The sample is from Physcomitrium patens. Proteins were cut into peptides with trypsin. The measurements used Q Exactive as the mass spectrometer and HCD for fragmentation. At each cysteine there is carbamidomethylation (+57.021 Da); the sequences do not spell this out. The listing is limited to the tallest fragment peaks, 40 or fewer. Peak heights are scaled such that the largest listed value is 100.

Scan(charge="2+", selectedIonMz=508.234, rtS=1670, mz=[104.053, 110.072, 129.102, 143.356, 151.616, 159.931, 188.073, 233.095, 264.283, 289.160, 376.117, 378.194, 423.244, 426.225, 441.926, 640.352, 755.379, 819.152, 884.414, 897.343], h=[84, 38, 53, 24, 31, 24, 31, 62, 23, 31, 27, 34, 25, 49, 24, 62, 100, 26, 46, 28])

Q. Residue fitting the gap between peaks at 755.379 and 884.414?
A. They sit 129.035 apart, and that matches glutamate (E) (residue mass 129.043).

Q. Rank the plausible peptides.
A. {"MEDTLHNR": 0.99}

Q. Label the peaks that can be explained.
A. 104.053 M immonium, 110.072 H immonium, 233.095 a2, 289.160 y2, 376.117 b3, 378.194 y6^2, 426.225 y3, 640.352 y5, 755.379 y6, 884.414 y7